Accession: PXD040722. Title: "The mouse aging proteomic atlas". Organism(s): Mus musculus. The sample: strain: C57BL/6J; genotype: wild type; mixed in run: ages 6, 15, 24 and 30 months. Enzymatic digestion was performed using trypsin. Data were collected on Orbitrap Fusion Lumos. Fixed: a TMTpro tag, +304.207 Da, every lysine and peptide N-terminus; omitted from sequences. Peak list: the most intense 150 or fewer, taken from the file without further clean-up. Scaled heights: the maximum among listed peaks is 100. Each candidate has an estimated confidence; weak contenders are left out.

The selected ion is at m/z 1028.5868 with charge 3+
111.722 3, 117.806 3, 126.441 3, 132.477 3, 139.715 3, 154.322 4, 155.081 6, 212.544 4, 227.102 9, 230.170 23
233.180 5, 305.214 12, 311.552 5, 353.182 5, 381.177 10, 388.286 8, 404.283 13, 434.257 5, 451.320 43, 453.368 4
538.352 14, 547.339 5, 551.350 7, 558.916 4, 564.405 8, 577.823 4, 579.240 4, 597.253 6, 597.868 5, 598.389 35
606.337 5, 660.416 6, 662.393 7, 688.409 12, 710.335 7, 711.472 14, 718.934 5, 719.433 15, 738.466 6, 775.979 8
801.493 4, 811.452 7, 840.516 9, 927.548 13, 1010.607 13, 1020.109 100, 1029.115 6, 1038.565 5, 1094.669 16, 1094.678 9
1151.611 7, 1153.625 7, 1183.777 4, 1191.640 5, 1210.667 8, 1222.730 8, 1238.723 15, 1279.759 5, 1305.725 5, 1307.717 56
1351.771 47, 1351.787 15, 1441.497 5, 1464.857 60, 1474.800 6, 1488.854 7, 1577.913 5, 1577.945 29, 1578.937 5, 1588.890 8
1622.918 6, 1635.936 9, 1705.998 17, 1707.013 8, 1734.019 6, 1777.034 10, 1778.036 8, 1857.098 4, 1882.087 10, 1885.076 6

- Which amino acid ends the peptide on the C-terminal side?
  Lysine, symbol K.

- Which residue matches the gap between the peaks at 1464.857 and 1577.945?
  The gap is 113.088, which matches leucine or isoleucine (L/I), residue mass 113.084.

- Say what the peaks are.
  b7: 1464.857
y9: 1307.717
b6: 1351.771
y1: 451.320
y2: 598.389
b8: 1577.945
b9: 1705.998
b4: 1094.669
y3: 711.472
y5: 927.548
tag ion: 305.214
int(PGPE): 381.177
b10: 1777.034
y4: 840.516
int(PE): 227.102
b10 isotope: 1778.036
y8: 1210.667
b9 isotope: 1707.013
b5: 1222.730
int(PGPESE): 597.253
int(PG): 155.081
b8 isotope: 1578.937
b1: 434.257
b2: 547.339

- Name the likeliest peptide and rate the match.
  ELKDQELIQAPGPESELFK
Confidence: 0.99

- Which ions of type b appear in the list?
  b1, b2, b4, b5, b6, b7, b8, b9 and b10.

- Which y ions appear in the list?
  y1, y2, y3, y4, y5, y8 and y9.

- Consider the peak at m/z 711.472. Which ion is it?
  The ion at m/z 711.472 is y3, corresponding to the last 3 residues (LFK), charge 1+.

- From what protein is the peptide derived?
  Microtubule-associated protein (Map4, A0A0G2JFH2), residues 367 to 385.